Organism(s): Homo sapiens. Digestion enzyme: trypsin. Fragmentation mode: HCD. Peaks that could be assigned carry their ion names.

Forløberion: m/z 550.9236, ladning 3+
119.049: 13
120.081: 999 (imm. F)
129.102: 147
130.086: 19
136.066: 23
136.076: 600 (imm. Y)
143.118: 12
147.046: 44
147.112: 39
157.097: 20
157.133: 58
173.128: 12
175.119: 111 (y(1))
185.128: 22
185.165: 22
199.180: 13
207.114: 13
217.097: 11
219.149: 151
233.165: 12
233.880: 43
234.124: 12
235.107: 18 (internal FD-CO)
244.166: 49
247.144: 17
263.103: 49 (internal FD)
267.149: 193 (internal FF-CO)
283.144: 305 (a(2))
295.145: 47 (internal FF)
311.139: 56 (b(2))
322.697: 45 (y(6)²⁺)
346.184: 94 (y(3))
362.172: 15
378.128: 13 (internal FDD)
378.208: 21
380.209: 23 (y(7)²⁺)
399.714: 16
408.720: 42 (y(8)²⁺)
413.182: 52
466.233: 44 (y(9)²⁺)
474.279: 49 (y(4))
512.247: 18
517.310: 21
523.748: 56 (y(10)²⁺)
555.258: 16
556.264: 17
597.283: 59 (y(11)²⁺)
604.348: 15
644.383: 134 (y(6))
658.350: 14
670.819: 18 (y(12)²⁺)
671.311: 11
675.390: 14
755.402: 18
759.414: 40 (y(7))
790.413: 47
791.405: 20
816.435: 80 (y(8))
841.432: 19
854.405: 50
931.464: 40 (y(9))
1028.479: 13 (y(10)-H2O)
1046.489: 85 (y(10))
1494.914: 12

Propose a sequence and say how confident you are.
- YFFFDDGN[+0.9840]GLKGNR, probability 99%

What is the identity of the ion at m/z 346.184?
m/z 346.184 = y(3); the last 3 residues (GNR), charge 1+.

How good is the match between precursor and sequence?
+0.9 ppm, based on a calculated m/z of 550.9231.